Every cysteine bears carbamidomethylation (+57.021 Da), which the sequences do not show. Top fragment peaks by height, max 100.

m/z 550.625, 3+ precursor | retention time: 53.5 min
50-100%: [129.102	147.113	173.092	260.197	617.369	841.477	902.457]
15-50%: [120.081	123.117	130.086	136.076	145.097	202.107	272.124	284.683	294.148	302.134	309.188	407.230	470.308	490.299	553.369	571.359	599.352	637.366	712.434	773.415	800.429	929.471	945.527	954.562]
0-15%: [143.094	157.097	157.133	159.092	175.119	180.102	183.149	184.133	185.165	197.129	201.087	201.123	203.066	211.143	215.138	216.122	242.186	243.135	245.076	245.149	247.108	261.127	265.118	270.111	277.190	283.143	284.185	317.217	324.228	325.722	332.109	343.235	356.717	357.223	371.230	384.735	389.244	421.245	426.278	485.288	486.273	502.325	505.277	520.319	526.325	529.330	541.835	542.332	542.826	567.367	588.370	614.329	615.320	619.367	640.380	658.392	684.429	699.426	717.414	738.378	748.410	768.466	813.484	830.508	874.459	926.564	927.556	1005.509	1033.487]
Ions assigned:
- b2-NH3²⁺, 120.081
- y1-H2O, 129.102
- y1-NH3, 130.086
- y1, 147.113
- y5-CH4SO²⁺, 277.190
- y2, 294.148
- y5²⁺, 309.188
- int(PIL), 324.228
- int(SDE), 332.109
- y3-CH4SO, 343.235
- b3, 357.223
- y3, 407.230
- b4, 470.308
- y4, 520.319
- y5-CH4SO, 553.369
- b5, 571.359
- y5, 617.369
- b6-H2O, 640.380
- b6, 658.392
- y13-H2O²⁺, 738.378
- y6, 748.410
- b7, 773.415
- a8, 874.459
- b8, 902.457
Best candidate: RVTITSDEMPILM(ox)K
Estimated probability: 99%
Modified residues: oxidation on M13; Chemical formula: C70H124N18O23S2; Share of listed intensity explained: 36%; Bonds covered: 11 of 13; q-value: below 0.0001; Protein: K Homology domain-containing protein (Esi_0037_0044, D8LLL1); Organism: Ectocarpus siliculosus; Stretches of unproven order: R1-T3
Apparently also in the isolation window: RDTLLLELK [z=2] - y2 260.197, y4 502.325, b5 599.352, b6 712.434, b7 841.477, b8 954.562

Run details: The sample derives from Ectocarpus siliculosus. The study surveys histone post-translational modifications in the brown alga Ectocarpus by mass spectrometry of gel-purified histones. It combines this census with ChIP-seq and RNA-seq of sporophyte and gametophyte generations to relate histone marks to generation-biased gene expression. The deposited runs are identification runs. Conditions of this sample: strain: Ec32; material: histones from isolated nuclei; extract: acid-extracted histones, SDS-PAGE gel band, protease digest. Digested with trypsin. Precursors were fragmented using HCD; instrument: Q Exactive HF-X.